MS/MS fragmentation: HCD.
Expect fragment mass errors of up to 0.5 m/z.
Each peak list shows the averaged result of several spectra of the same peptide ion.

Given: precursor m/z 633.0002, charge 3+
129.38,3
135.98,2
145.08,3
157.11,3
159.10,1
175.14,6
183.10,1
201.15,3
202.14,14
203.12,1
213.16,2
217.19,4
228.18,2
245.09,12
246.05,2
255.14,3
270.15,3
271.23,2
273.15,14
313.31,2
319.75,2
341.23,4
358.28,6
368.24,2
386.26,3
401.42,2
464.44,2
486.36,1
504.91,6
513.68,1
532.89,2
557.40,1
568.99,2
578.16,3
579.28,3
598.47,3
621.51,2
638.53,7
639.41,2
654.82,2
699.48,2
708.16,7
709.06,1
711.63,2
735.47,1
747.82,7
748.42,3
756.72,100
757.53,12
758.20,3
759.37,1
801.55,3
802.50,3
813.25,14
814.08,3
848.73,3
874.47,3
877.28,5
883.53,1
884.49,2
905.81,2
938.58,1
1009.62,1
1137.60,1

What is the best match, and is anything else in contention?
- SGGALPFLQAAMDVAHRR (0.99)

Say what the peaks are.
y1+ +R at 175.14; y4++ +AHR at 270.15; y5+ +V at 638.53; y12++ at 708.16; y13++ +P at 756.72; y14++ +L at 813.25; y15++ +A at 848.73; y16++ +G at 877.28; b2+ +SG at 145.08; b3+ +G at 202.14; b4+ +A at 273.15; b5+ +L at 386.26; y1-H2O+ at 157.11; b4-H2O+ at 255.14; b5-H2O+ at 368.24; a4+ at 245.09; a5+ at 358.28; y5+ iso1 at 639.41

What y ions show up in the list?
y1, y4, y5, y12, y13, y14, y15 and y16.

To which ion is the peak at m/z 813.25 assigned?
You are looking at y14++ at m/z 813.25, which corresponds to the last 14 residues (LPFLQAAMDVAHRR), charge 2+.